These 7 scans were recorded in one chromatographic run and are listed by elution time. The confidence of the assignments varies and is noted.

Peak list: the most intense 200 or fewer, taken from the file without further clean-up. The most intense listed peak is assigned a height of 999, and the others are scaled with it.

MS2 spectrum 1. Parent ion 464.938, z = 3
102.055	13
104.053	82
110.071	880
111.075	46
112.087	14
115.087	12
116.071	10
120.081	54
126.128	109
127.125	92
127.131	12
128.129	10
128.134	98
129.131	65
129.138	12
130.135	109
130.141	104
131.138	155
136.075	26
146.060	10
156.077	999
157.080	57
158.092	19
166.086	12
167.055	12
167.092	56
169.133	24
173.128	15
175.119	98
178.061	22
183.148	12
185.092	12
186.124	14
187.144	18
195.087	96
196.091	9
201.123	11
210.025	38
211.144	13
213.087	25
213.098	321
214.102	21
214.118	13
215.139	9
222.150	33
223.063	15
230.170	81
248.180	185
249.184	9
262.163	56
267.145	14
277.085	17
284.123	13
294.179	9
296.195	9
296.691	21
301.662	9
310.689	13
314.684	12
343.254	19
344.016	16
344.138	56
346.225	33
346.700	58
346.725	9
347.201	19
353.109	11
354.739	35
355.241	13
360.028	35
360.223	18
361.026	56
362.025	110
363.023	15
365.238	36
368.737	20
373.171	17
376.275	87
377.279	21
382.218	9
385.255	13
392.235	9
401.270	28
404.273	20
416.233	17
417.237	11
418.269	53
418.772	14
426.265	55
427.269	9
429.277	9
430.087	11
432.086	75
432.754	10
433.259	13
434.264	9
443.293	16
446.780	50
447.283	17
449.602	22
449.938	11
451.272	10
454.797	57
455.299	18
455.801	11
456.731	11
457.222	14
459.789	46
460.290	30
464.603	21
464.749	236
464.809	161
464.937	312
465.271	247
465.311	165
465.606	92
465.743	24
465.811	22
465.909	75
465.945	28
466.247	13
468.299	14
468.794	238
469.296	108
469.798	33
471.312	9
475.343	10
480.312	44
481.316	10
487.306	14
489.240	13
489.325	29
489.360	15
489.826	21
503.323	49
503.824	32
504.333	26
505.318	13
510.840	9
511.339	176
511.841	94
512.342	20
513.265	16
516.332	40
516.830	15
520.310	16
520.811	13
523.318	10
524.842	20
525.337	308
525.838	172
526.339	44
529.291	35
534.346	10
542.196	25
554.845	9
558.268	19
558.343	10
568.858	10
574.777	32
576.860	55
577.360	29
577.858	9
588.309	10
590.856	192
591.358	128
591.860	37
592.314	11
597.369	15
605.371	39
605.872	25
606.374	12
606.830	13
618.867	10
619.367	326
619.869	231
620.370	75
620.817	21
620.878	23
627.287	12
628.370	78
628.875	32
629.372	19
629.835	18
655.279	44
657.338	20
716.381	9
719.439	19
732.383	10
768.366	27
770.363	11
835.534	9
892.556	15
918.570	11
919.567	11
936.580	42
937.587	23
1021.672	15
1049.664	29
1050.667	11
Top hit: (tmt)-GRPPVVTIMGH (0.99)
Fragment assignments:
  156.077 y(1)
  110.071 imm(H)
  619.367 b(10)++
  213.098 y(2)
  464.937 parent+++
  525.337 b(8)++
  465.271 parent+++ isotope
  468.794 b(7)++
  619.869 b(10)++ isotope
  590.856 b(9)++
  525.838 b(8)++ isotope
  131.138 reporter ion
  591.358 b(9)++ isotope
  126.128 reporter ion
  130.135 reporter ion
  469.296 b(7)++ isotope
  130.141 reporter ion
  128.134 reporter ion
  195.087 y(2)-H2O
  127.125 reporter ion
  465.606 parent+++ 2nd isotope
  104.053 imm(M)
  230.170 tag ion
  620.370 b(10)++ 2nd isotope
  129.131 reporter ion
  157.080 y(1) isotope
  262.163 b(3)-NH3++
  344.138 y(3)
  426.265 b(2)-NH3
  418.269 b(6)++
  111.075 imm(H) isotope
  459.789 b(7)-H2O++
  526.339 b(8)++ 2nd isotope
  936.580 b(7)
  516.332 b(8)-H2O++
  591.860 b(9)++ 2nd isotope
  469.798 b(7)++ 2nd isotope
  222.150 b(2)++
  460.290 b(7)-H2O++ isotope
  1049.664 b(8)
  620.878 b(10)++ 3rd isotope
  937.587 b(7) isotope
  214.102 y(2) isotope
  368.737 b(5)++
  657.338 y(6)
  558.268 y(5)
  719.439 b(5)-NH3
  187.144 int(TI-CO)
  360.223 b(5)-NH3++
  443.293 b(2)
  516.830 b(8)-H2O++ isotope
  1021.672 a(8)
  173.128 int(VT-CO)
  418.772 b(6)++ isotope
  112.087 imm(R-NH3)
  457.222 y(4)
  310.689 b(4)-NH3++
  127.131 reporter ion
  129.138 reporter ion
  1050.667 b(8) isotope
  918.570 b(7)-H2O
  919.567 b(7)-H2O isotope
  201.123 int(VT)
  128.129 reporter ion
  523.318 b(3)-NH3
  427.269 b(2)-NH3 isotope
  835.534 b(6)
  215.139 int(TI)
  296.195 int(PVV)
  196.091 y(2)-H2O isotope
  294.179 int(PPV)

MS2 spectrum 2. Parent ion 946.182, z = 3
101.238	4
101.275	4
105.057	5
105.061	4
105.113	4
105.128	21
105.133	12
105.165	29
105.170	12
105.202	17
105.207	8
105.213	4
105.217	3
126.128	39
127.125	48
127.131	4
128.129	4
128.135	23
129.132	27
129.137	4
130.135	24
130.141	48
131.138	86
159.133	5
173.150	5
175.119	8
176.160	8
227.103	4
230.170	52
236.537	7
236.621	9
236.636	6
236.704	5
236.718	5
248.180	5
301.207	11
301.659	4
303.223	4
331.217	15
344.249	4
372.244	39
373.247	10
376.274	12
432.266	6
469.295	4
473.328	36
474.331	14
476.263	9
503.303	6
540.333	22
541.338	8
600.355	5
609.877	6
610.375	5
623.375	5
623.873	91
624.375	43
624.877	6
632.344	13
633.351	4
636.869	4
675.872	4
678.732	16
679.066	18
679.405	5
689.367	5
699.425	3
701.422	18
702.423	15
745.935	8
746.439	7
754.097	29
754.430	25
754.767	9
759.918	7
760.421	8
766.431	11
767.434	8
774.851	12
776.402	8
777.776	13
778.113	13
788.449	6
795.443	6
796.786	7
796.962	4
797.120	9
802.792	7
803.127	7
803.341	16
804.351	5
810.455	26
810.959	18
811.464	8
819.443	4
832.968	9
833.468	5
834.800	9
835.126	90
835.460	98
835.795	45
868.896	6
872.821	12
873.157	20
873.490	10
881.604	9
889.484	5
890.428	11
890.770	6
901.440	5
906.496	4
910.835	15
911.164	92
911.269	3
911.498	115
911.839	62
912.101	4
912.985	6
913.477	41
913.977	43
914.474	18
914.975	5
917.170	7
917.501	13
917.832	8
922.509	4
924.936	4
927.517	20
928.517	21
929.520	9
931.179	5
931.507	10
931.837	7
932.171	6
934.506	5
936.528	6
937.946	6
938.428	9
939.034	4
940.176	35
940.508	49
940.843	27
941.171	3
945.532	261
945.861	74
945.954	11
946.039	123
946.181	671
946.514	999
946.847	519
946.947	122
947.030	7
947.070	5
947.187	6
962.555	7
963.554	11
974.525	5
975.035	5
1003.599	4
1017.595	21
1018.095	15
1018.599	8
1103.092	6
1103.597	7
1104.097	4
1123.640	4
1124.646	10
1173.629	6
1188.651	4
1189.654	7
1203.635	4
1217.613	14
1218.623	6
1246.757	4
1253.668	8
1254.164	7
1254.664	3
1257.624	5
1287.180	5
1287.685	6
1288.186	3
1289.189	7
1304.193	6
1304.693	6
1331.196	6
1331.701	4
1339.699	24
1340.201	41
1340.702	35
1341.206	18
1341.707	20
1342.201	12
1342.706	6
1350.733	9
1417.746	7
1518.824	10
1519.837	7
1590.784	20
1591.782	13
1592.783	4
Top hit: (tmt)-TTAEGSIK(tmt)PFEGK(tmt)PEAGDLDS (0.99)
Fragment assignments:
  946.514 parent+++ isotope
  946.181 parent+++
  946.847 parent+++ 2nd isotope
  623.873 b(8)++
  131.138 reporter ion
  230.170 tag ion
  940.508 parent-H2O+++ isotope
  127.125 reporter ion
  130.141 reporter ion
  624.375 b(8)++ isotope
  126.128 reporter ion
  940.176 parent-H2O+++
  129.132 reporter ion
  940.843 parent-H2O+++ 2nd isotope
  810.455 b(11)++
  130.135 reporter ion
  128.135 reporter ion
  1017.595 b(13)++
  1590.784 y(13)
  810.959 b(11)++ isotope
  803.341 y(8)
  331.217 b(1)
  1018.095 b(13)++ isotope
  1217.613 y(10)
  1591.782 y(13) isotope
  632.344 b(4)
  1253.668 y(20)++
  745.935 b(10)++
  1018.599 b(13)++ 2nd isotope
  776.402 b(6)
  811.464 b(11)++ 2nd isotope
  1103.597 y(17)++ isotope
  1254.164 y(20)++ isotope
  746.439 b(10)++ isotope
  1218.623 y(10) isotope
  788.449 int(PFEGK(tmt))
  1103.092 y(17)++
  624.877 b(8)++ 2nd isotope
  432.266 b(2)
  503.303 b(3)
  689.367 b(5)
  889.484 b(7)
  974.525 y(14)++
  127.131 reporter ion
  128.129 reporter ion
  1592.783 y(13) 2nd isotope
  1104.097 y(17)++ 2nd isotope
  129.137 reporter ion
  303.223 a(1)
  633.351 b(4) isotope
  1254.664 y(20)++ 2nd isotope
  941.171 parent-H2O+++ 3rd isotope

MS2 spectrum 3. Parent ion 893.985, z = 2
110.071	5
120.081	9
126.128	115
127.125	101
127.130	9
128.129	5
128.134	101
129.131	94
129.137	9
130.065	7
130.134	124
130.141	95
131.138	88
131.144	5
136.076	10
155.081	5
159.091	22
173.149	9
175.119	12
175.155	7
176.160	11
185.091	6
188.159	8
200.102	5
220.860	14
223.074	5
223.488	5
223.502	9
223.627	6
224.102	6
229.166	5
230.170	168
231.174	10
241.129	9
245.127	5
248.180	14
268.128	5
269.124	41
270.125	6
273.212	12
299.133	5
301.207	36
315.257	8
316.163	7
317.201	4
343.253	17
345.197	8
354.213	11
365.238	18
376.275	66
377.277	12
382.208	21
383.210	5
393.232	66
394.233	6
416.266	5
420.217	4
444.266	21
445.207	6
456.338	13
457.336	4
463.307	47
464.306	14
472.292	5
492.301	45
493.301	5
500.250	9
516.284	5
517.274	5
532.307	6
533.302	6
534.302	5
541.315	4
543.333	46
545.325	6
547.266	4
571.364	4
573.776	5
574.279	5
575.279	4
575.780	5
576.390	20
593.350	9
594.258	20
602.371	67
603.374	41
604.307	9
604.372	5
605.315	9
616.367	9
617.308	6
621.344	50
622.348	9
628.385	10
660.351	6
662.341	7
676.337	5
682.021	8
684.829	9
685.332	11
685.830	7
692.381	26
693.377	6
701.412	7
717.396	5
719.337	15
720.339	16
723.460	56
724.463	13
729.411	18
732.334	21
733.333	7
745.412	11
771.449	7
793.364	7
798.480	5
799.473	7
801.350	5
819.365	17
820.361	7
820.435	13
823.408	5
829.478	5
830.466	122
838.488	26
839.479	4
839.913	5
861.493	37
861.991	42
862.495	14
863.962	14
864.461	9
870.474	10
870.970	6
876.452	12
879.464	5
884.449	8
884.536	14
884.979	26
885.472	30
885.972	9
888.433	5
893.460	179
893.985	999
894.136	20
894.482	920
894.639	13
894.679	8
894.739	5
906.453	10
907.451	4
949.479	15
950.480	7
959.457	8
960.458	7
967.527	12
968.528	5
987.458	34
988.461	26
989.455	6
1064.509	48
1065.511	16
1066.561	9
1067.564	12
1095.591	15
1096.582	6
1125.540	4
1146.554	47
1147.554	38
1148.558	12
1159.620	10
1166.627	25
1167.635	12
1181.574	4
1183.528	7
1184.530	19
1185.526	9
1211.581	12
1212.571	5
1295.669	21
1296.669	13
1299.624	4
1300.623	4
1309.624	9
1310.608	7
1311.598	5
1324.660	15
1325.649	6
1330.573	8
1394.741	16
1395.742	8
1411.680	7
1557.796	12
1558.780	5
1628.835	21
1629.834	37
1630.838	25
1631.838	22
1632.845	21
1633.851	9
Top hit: (tmt)-YVEAQEDFLSK(tmt) (0.99)
Fragment assignments:
  893.985 parent++
  894.482 parent++ isotope
  230.170 tag ion
  130.134 reporter ion
  126.128 reporter ion
  127.125 reporter ion
  128.134 reporter ion
  130.141 reporter ion
  129.131 reporter ion
  131.138 reporter ion
  376.275 y(1)
  393.232 b(1)
  723.460 y(4)
  621.344 b(3)
  1064.509 b(7)
  463.307 y(2)
  492.301 b(2)
  692.381 b(4)
  884.979 parent-H2O++
  838.488 y(5)
  1166.627 y(8)
  1295.669 y(9)
  576.390 y(3)
  365.238 a(1)
  1394.741 y(10)
  1065.511 b(7) isotope
  949.479 b(6)
  1095.591 y(7)
  1324.660 b(9)
  464.306 y(2) isotope
  724.463 y(4) isotope
  820.435 b(5)
  1296.669 a(9)
  1211.581 b(8)
  967.527 y(6)
  377.277 y(1) isotope
  1167.635 y(8) isotope
  136.076 imm(Y)
  231.174 tag ion isotope
  622.348 b(3) isotope
  127.130 reporter ion
  129.137 reporter ion
  593.350 a(3)
  120.081 imm(F)
  1395.742 y(10) isotope
  950.480 b(6) isotope
  1411.680 b(10)
  394.233 b(1) isotope
  128.129 reporter ion
  968.528 y(6) isotope
  493.301 b(2) isotope
  131.144 reporter ion

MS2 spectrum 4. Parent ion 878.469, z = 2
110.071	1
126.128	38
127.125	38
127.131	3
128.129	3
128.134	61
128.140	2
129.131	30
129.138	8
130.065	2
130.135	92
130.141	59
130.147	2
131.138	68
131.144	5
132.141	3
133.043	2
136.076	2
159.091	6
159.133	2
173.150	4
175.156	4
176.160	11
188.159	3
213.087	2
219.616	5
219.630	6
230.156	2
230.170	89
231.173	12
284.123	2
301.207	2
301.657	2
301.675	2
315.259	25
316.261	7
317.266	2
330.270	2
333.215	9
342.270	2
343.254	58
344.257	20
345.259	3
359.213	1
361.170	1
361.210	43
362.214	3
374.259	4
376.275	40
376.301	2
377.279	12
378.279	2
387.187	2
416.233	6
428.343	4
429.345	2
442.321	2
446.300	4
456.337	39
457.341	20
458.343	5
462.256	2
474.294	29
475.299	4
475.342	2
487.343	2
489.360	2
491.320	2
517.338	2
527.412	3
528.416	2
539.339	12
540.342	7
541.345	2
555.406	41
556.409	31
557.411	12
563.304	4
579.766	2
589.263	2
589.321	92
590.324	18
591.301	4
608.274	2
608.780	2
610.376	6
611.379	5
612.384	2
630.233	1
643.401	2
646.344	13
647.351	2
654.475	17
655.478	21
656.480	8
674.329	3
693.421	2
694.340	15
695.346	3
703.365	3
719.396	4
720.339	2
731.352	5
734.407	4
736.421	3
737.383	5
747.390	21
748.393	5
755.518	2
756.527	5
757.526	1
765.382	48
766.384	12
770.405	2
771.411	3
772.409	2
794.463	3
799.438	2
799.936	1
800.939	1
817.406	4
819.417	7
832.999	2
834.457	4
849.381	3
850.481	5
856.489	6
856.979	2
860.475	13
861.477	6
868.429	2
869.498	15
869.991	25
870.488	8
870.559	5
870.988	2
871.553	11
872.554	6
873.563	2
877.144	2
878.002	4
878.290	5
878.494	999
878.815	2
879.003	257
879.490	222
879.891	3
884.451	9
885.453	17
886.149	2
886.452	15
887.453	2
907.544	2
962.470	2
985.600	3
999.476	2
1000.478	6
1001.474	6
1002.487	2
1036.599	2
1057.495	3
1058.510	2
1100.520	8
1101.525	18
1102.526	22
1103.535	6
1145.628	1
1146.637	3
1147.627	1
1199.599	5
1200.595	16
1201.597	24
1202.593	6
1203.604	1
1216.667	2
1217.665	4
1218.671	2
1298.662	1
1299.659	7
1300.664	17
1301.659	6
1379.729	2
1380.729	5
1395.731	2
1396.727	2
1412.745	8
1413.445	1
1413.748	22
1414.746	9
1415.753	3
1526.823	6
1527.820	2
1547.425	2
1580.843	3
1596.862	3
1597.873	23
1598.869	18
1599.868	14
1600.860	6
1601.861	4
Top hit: (tmt)-MTEEEITSMVK(tmt) (0.60); alternatively another sequence or form (0.40)
Fragment assignments:
  130.135 reporter ion
  230.170 tag ion
  131.138 reporter ion
  128.134 reporter ion
  130.141 reporter ion
  361.210 b(1)
  376.275 y(1)
  127.125 reporter ion
  126.128 reporter ion
  129.131 reporter ion
  231.173 tag ion isotope
  377.279 y(1) isotope
  333.215 a(1)
  129.138 reporter ion
  131.144 reporter ion
  563.304 a(3)
  591.301 b(3)
  362.214 b(1) isotope
  132.141 reporter ion isotope
  127.131 reporter ion
  794.463 y(5)
  128.129 reporter ion
  849.381 b(5)
  693.421 y(4)
  1395.731 y(10)
  475.342 y(2)
  1396.727 y(10) isotope
  378.279 y(1) 2nd isotope
  962.470 b(6)
  128.140 reporter ion
  462.256 b(2)
  720.339 b(4)
  1036.599 y(7)
  130.147 reporter ion
  907.544 y(6)
  1147.627 y(8)-H2O

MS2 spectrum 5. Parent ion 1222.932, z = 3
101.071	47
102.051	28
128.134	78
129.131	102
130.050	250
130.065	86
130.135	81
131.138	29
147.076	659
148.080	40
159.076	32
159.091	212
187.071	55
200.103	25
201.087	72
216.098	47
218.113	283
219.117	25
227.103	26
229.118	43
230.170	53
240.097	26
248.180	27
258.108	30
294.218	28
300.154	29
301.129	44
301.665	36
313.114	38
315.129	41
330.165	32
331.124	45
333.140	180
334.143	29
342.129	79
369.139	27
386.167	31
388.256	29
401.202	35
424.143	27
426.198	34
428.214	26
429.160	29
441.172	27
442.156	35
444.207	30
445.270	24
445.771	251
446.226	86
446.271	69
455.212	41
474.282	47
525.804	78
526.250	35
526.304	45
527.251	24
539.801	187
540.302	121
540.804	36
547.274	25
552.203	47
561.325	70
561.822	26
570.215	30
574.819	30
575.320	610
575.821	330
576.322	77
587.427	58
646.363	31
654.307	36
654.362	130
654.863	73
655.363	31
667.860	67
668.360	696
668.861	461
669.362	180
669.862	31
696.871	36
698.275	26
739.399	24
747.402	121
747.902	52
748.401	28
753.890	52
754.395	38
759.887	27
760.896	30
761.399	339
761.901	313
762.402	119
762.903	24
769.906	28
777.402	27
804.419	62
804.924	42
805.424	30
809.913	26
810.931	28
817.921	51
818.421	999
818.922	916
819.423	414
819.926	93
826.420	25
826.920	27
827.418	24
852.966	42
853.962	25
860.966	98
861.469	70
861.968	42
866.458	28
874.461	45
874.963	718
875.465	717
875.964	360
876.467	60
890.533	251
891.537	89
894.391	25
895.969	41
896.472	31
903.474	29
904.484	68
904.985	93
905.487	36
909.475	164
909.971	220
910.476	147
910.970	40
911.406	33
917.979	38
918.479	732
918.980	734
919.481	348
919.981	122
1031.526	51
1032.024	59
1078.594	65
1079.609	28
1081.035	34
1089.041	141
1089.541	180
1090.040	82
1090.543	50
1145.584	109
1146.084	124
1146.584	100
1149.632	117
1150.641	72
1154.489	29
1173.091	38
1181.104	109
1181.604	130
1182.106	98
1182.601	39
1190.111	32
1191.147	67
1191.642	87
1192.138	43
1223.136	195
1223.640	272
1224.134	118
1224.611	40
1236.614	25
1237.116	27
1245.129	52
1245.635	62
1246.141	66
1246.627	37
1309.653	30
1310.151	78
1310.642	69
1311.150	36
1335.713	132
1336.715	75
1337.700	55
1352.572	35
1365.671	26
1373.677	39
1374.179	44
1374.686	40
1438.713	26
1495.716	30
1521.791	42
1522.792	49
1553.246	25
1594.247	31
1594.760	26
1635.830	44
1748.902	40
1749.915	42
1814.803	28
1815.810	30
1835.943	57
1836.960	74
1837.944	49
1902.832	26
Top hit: (tmt)-K(tmt)TSDGMAWWNLSP(ox)EDLAQEQQDNTIDAQ selected as M+1 (0.70); alternatively another sequence or form (0.30)
Fragment assignments:
  818.421 b(10)++
  818.922 b(10)++ isotope
  918.980 b(12)++ isotope
  918.479 b(12)++
  874.963 b(11)++
  875.465 b(11)++ isotope
  668.360 b(8)++
  147.076 y(1)
  575.320 b(7)++
  668.861 b(8)++ isotope
  819.423 b(10)++ 2nd isotope
  875.964 b(11)++ 2nd isotope
  919.481 b(12)++ 2nd isotope
  761.399 b(9)++
  575.821 b(7)++ isotope
  761.901 b(9)++ isotope
  218.113 y(2)
  445.771 b(4)++
  890.533 b(4)
  909.971 b(12)-NH3++
  159.091 imm(W)
  539.801 b(6)++
  333.140 y(3)
  669.362 b(8)++ 2nd isotope
  909.475 b(12)-H2O++
  910.476 b(12)-NH3++ isotope
  1335.713 b(8)
  919.981 b(12)++ 3rd isotope
  540.302 b(6)++ isotope
  762.402 b(9)++ 2nd isotope
  1149.632 b(7)
  129.131 reporter ion
  819.926 b(10)++ 3rd isotope
  891.537 b(4) isotope
  446.226 y(4)
  130.135 reporter ion
  128.134 reporter ion
  576.322 b(7)++ 2nd isotope
  1336.715 b(8) isotope
  1836.960 b(12) isotope
  1150.641 b(7) isotope
  201.087 y(2)-NH3
  446.271 b(4)++ isotope
  1078.594 b(6)
  876.467 b(11)++ 3rd isotope
  587.427 b(1)
  1835.943 b(12)
  187.071 int(DA)
  230.170 tag ion
  1522.792 b(9) isotope
  101.071 imm(Q)
  474.282 b(5)++
  216.098 int(NT)
  331.124 int(DNT)
  1635.830 b(10)
  301.129 int(WN)
  229.118 int(DL)
  1521.791 b(9)
  315.129 y(3)-H2O
  910.970 b(12)-NH3++ 2nd isotope
  148.080 y(1) isotope
  313.114 int(DNT-H2O)
  540.804 b(6)++ 2nd isotope
  401.202 int(TIDA)
  159.076 int(DA-CO)
  330.165 int(TID)
  669.862 b(8)++ 3rd isotope
  386.167 int(QEQ)
  444.207 int(DNTI)
  258.108 int(QE)
  388.256 b(3)++
  131.138 reporter ion
  300.154 int(DLA)
  334.143 y(3) isotope
  294.218 b(1)++
  240.097 int(QE-H2O)
  809.913 b(10)-NH3++
  428.214 y(4)-H2O
  200.103 y(2)-H2O
  547.274 y(5)
  219.117 y(2) isotope
  762.903 b(9)++ 3rd isotope

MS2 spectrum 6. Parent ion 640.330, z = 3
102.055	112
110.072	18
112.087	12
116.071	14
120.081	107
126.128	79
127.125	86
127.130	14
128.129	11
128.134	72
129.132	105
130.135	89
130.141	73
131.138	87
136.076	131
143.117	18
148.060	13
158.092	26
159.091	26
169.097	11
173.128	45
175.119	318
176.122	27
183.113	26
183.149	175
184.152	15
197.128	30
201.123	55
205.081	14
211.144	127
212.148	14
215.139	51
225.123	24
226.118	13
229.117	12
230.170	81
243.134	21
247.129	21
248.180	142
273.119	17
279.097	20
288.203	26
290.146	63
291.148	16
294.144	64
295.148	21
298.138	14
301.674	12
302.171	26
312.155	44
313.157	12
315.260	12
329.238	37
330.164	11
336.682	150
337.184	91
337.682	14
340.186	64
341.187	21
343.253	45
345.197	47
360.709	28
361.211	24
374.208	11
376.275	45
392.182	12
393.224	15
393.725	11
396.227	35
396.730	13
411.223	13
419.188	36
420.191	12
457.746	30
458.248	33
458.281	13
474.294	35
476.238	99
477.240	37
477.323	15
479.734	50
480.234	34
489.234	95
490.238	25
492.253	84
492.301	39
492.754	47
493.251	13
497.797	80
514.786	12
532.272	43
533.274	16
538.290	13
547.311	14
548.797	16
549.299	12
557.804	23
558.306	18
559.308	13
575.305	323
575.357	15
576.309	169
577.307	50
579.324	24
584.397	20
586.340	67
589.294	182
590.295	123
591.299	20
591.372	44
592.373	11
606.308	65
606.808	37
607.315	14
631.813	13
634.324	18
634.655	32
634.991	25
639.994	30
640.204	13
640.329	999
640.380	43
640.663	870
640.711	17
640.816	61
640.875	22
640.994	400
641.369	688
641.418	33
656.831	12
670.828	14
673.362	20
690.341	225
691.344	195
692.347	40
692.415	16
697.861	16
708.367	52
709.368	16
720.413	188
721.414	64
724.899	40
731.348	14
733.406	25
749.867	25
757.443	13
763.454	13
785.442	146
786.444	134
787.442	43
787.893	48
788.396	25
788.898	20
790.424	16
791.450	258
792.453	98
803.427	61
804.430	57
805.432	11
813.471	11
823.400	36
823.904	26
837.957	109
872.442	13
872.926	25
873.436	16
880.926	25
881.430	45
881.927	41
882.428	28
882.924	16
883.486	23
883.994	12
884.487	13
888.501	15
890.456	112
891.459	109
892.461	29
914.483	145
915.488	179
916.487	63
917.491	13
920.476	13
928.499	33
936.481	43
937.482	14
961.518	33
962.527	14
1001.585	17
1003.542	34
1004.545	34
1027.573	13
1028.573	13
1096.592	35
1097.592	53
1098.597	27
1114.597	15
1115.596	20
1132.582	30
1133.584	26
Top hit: (tmt)-DLQFIDLDEASFVR and a sodium ion in place of a proton (+21.982 Da), position not fixed by the fragments (0.40); alternatively another sequence or form (0.60)
Fragment assignments:
  640.329 parent+++
  640.663 parent+++ isotope
  175.119 y(1)
  102.055 imm(E)
  120.081 imm(F)
  129.132 reporter ion
  130.135 reporter ion
  131.138 reporter ion
  127.125 reporter ion
  230.170 tag ion
  126.128 reporter ion
  130.141 reporter ion
  128.134 reporter ion
  586.340 b(3)
  708.367 y(6)
  787.893 y(13)++
  345.197 b(1)
  936.481 y(8)
  823.400 y(7)
  1096.592 b(7)
  634.655 parent-NH3+++
  176.122 y(1) isotope
  158.092 y(1)-NH3
  733.406 b(4)
  634.991 parent-NH3+++ isotope
  788.396 y(13)++ isotope
  579.324 y(5)
  788.898 y(13)++ 2nd isotope
  634.324 parent-H2O+++
  709.368 y(6) isotope
  937.482 y(8) isotope
  127.130 reporter ion
  731.348 y(12)++
  458.281 b(2)
  112.087 imm(R-NH3)
  128.129 reporter ion

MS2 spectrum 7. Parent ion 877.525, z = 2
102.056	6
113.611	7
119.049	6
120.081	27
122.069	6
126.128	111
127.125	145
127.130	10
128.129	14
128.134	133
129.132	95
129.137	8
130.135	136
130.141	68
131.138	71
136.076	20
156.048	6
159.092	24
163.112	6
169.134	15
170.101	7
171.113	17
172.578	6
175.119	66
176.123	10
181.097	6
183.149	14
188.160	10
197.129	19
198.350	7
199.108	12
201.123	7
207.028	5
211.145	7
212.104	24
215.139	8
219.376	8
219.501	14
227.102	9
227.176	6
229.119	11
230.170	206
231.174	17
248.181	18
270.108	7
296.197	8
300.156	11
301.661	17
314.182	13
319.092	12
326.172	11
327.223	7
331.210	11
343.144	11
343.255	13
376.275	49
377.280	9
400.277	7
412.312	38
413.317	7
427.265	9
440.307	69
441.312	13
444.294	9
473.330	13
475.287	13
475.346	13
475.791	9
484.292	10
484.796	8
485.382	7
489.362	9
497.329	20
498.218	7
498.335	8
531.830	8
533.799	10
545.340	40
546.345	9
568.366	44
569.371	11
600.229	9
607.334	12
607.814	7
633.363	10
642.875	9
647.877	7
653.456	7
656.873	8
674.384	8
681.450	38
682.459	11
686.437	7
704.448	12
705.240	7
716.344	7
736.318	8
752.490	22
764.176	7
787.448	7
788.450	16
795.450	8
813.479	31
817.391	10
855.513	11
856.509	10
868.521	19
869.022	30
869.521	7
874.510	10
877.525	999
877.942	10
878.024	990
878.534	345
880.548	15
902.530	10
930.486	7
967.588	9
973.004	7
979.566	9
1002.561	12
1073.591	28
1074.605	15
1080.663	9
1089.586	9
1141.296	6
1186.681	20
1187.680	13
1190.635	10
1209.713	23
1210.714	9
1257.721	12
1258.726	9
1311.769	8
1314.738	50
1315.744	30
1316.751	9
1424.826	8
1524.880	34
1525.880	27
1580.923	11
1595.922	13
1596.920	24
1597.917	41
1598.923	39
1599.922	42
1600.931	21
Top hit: (tmt)-PIGALAQSLETLGVR (0.99)
Fragment assignments:
  877.525 parent++
  878.024 parent++ isotope
  878.534 parent++ 2nd isotope
  230.170 tag ion
  127.125 reporter ion
  130.135 reporter ion
  128.134 reporter ion
  126.128 reporter ion
  129.132 reporter ion
  131.138 reporter ion
  440.307 b(2)
  130.141 reporter ion
  175.119 y(1)
  1314.738 y(13)
  568.366 b(4)
  545.340 y(5)
  681.450 b(5)
  412.312 a(2)
  1315.744 y(13) isotope
  869.022 parent-H2O++ isotope
  1073.591 y(10)
  1209.713 b(10)
  752.490 b(6)
  497.329 b(3)
  1186.681 y(11)
  868.521 parent-H2O++
  231.174 tag ion isotope
  880.548 b(7)
  128.129 reporter ion
  441.312 b(2) isotope
  314.182 y(3)-NH3
  1187.680 y(11) isotope
  1002.561 y(9)
  1257.721 y(12)
  569.371 b(4) isotope
  331.210 y(3)
  682.459 b(5) isotope
  127.130 reporter ion
  874.510 y(8)
  176.123 y(1) isotope
  1258.726 y(12) isotope
  427.265 y(4)-NH3
  1210.714 b(10) isotope
  1316.751 y(13) 2nd isotope
  1080.663 b(9)
  444.294 y(4)
  967.588 b(8)
  546.345 y(5) isotope
  498.335 b(3) isotope
  129.137 reporter ion
  674.384 y(6)
  327.223 b(1)
  869.521 parent-H2O++ 2nd isotope
  653.456 a(5)
  413.317 a(2) isotope
  102.056 imm(E)

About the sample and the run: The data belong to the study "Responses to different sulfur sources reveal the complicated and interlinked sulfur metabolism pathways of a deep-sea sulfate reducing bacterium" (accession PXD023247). This sample is of Oceanidesulfovibrio marinus origin. Sample details: run type: fraction series; strain: CS1; material: cells. Digestion: trypsin. Precursors were fragmented using HCD; instrument: Q Exactive Plus.